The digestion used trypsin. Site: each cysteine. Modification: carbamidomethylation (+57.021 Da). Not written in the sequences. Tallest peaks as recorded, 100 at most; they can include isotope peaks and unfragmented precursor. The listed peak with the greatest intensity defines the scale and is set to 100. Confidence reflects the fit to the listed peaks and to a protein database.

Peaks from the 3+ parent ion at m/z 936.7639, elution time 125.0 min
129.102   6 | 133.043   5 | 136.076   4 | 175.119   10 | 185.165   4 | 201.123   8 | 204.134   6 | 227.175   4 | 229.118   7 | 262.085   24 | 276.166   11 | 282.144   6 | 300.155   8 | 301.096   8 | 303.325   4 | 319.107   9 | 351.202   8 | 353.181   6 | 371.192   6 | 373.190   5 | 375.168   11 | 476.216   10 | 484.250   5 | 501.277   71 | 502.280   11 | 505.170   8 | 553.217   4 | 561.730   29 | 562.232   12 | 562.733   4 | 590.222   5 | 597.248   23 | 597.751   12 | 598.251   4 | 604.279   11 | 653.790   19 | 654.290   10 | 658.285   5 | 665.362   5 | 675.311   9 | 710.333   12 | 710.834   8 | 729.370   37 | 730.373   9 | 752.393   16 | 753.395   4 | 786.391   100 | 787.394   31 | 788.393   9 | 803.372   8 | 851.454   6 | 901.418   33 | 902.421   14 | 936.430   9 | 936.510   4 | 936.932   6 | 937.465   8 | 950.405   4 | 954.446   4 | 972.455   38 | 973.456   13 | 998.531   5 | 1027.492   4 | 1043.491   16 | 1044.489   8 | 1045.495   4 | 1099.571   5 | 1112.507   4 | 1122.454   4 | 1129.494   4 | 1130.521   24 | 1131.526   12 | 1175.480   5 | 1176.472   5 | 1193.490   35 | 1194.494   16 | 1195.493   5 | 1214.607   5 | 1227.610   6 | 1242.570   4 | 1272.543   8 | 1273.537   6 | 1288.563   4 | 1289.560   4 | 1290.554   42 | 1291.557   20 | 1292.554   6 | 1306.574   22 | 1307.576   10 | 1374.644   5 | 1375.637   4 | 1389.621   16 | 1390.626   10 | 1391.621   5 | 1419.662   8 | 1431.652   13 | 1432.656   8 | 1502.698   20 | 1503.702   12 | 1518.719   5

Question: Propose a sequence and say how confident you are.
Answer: {"NM[Oxidation]ITGAAQM[Oxidation]DGAILVCSAADGPMPQTR": "confident, 99%"}

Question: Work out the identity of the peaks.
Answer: 133.043 imm C(cam), 175.119 y1+, 227.175 int. IL, 262.085 b2+, 276.166 y2+, 301.096 int. CSA-H2O, 319.107 int. CSA, 373.190 int. LVC, 375.168 b3+, 476.216 b4+, 484.250 y4-NH3+, 501.277 y4+, 502.280 y4+ 13C, 604.279 b6+, 658.285 b7-NH3+, 675.311 b7+, 729.370 y6+, 730.373 y6+ 13C, 786.391 y7+, 787.394 y7+ 13C, 788.393 y7+ 13C2, 803.372 b8+, 901.418 y8+, 902.421 y8+ 13C, 950.405 b9+, 954.446 y9-H2O+, 972.455 y9+, 973.456 y9+ 13C, 1043.491 y10+, 1044.489 y10+ 13C, 1045.495 y10+ 13C2, 1112.507 y11-H2O+, 1122.454 b11+, 1129.494 b12-CH4SO+, 1130.521 y11+, 1131.526 y11+ 13C, 1175.480 b12-H2O+, 1176.472 b12-NH3+, 1193.490 b12+, 1194.494 b12+ 13C, 1195.493 b12+ 13C2, 1242.570 b13-CH4SO+, 1272.543 y12-H2O+, 1273.537 y12-H2O+ 13C, 1288.563 b13-H2O+, 1289.560 b13-H2O+ 13C, 1290.554 y12+, 1291.557 y12+ 13C, 1292.554 y12+ 13C2, 1306.574 b13+, 1307.576 b13+ 13C, 1389.621 y13+, 1390.626 y13+ 13C, 1391.621 y13+ 13C2, 1419.662 b14+, 1502.698 y14+, 1503.702 y14+ 13C, 1518.719 b15+

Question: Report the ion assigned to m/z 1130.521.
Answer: The ion y11+ accounts for m/z 1130.521: the last 11 residues (SAADGPMPQTR), charge 1+.